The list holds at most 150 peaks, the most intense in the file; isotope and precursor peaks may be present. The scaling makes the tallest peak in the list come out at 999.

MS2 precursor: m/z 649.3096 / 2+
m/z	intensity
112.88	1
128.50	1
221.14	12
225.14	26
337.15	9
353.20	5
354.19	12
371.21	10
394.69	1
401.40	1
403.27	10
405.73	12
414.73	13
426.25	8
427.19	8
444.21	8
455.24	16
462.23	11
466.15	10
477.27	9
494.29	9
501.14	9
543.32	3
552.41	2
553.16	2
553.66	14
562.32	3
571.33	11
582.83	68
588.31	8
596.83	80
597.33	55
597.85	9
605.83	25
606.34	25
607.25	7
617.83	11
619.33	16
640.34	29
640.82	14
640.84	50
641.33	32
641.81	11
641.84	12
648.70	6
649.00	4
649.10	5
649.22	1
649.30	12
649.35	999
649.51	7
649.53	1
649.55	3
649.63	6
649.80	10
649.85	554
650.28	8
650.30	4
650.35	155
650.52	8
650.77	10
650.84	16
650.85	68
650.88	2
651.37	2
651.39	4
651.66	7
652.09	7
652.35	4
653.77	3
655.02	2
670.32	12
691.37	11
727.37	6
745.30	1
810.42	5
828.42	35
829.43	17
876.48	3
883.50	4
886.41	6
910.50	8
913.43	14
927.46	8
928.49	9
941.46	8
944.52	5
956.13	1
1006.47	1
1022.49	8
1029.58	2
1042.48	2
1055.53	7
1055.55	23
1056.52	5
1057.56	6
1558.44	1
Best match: VREGEEQVQHS (99%)
PTMs: none | Molecular formula: C52H84N18O21 | Monoisotopic mass: 1296.6058 Da | Mass error: -0.9 ppm | Cleavages seen: 7 of 10 | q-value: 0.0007 | From protein: Uncharacterized protein YML020W (YML020W, Q03722) | Species: Saccharomyces cerevisiae | Specificity: one end was not made by the enzyme | Order not fixed by the main ion series: V1-R2, G4-E5, E6-Q7
Peak labels:
y3 +QHS 371.21
y6 +EQV 727.37
y8 +GE 913.43
y9 +E 1042.48
b5 571.33
b7 +EQ 828.42
b7++ 414.73
b8 +V 927.46
b9 +Q 1055.55
b10++ +H 596.83
y2-H2O 225.14
y3-H2O 353.20
y3-NH3 354.19
b5-H2O 553.16
b7-H2O 810.42
b8-NH3 910.50
a5 543.32
precursor-H2O++ 640.34
b7 isotope 829.43
b9 isotope 1056.52

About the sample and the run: Taxonomy: Saccharomyces cerevisiae. The sample: strain: BY4741; material: isolated vacuoles; genotype: vps35 deletion; time: stationary phase. The protease here was trypsin. Fragment masses are of low resolution, good to about 0.5 m/z.